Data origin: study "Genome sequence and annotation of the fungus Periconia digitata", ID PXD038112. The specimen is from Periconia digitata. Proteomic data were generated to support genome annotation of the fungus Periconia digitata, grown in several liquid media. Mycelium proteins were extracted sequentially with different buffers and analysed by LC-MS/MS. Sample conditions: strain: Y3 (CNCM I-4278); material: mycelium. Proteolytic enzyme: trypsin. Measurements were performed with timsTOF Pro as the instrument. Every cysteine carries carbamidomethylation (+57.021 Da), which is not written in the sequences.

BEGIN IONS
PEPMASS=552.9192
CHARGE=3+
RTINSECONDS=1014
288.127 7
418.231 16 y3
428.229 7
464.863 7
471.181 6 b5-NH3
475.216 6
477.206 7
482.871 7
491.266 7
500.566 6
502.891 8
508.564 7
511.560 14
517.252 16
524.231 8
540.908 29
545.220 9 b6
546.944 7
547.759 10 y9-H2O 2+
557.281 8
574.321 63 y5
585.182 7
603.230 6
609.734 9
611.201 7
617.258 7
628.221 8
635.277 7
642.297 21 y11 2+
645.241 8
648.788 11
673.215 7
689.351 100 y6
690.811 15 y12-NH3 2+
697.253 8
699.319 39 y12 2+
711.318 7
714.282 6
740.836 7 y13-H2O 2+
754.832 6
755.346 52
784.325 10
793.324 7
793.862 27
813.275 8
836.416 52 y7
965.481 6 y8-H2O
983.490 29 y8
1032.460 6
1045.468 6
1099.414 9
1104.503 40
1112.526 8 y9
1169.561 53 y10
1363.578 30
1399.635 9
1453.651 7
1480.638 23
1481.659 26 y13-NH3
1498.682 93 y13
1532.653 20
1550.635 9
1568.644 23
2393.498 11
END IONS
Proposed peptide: ASTNNGEFFDGVDRK (secure, 99%)
Modifications: none
Monoisotopic mass: 1655.7540 Da
Error: -11.0 ppm
Intensity explained: 50%
Bond coverage: 10 of 14
Protein match: Catalase-peroxidase (katG, A0A9W4U6S2)
Residues: 676-690